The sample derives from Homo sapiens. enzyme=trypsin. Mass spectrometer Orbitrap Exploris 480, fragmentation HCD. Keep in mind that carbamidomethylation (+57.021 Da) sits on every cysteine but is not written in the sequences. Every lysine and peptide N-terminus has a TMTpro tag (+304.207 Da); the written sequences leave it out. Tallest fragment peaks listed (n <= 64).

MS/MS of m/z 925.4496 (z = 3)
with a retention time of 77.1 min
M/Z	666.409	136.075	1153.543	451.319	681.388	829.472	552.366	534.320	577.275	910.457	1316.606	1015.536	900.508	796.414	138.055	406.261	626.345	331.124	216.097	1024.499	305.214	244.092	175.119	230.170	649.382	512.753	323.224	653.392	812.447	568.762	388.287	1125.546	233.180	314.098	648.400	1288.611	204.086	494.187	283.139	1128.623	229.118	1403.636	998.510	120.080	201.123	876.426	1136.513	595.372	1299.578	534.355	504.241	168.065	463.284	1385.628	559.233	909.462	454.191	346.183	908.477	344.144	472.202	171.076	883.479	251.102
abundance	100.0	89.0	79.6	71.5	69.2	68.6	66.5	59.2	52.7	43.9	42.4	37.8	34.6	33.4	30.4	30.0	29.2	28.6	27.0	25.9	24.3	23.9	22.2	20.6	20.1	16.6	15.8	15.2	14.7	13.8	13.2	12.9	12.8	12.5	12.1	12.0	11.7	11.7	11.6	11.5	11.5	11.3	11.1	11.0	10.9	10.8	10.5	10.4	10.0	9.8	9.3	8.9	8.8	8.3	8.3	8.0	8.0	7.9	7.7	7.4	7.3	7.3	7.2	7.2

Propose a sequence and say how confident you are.
1) TQFN(+0.98)NNEYSQDLDAYNTK	0.95

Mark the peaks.
451.319: y1 | 552.366: y2 | 666.409: y3 | 829.472: y4 | 900.508: y5 | 1015.536: y6 | 1128.623: y7 | 406.261: b1 | 534.320: b2 | 681.388: b3 | 796.414: b4 | 910.457: b5 | 1024.499: b6 | 1153.543: b7 | 1316.606: b8 | 1403.636: b9 | 534.355: y2-H2O | 648.400: y3-H2O | 649.382: y3-NH3 | 812.447: y4-NH3 | 883.479: y5-NH3 | 998.510: y6-NH3 | 1136.513: b7-NH3 | 1299.578: b8-NH3 | 1385.628: b9-H2O | 653.392: a3 | 1125.546: a7 | 1288.611: a8 | 201.123: internal DL-CO | 216.097: internal SQ | 229.118: internal DL | 244.092: internal NE | 251.102: internal YS | 331.124: internal SQD | 344.144: internal DLD | 472.202: internal QDLD | 494.187: internal NEYS | 120.080: imm F | 136.075: imm Y | 305.214: whole tag

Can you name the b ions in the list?
b1, b2, b3, b4, b5, b6, b7, b8 and b9.

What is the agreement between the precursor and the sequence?
By calculation the m/z is 925.4515, which means an error of -2.1 ppm.

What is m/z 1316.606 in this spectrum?
The identity of the m/z 1316.606 peak is b8: the first 8 residues (TQFNNNEY), charge 1+.

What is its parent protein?
Apolipoprotein B-100 (APOB, P04114), residues 1985 to 2002.